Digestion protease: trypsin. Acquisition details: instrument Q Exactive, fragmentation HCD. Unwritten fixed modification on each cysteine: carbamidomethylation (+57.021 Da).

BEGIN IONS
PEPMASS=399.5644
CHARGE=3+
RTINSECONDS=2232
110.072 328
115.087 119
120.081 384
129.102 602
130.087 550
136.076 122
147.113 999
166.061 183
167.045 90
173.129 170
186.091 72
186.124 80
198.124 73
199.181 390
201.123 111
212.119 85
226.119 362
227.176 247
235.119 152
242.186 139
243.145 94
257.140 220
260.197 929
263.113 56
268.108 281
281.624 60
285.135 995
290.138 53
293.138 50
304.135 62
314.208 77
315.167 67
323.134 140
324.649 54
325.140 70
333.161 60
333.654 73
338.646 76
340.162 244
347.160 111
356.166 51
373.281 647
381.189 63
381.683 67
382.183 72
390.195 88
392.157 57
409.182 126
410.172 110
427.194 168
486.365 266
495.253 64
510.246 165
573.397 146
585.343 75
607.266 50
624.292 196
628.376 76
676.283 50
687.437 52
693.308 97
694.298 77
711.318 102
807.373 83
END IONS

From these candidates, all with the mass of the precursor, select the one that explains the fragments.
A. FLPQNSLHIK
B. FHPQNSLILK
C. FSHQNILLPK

FHPQNSLILK (B). Matched b and y ions per candidate: 2 for A, 12 for B and 1 for C.

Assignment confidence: very high, 99%
Fragment matches: 110.072 -> H immonium, 120.081 -> F immonium, 129.102 -> y1-H2O, 130.087 -> y1-NH3, 147.113 -> y1, 173.129 -> SL-CO internal, 198.124 -> PQ-CO internal, 199.181 -> LI-CO internal, 201.123 -> SL internal, 226.119 -> PQ internal, 227.176 -> LI internal, 235.119 -> HP internal, 242.186 -> y2-H2O, 257.140 -> a2, 260.197 -> y2, 285.135 -> b2, 304.135 -> b5-NH3 2+, 314.208 -> SLI internal, 315.167 -> NSL internal, 340.162 -> PQN internal, 347.160 -> b6-H2O 2+, 356.166 -> b6 2+, 373.281 -> y3, 382.183 -> b3, 427.194 -> PQNS internal, 486.365 -> y4, 510.246 -> b4, 573.397 -> y5, 607.266 -> b5-NH3, 624.292 -> b5, 687.437 -> y6, 693.308 -> b6-H2O, 694.298 -> b6-NH3, 711.318 -> b6, 807.373 -> b7-NH3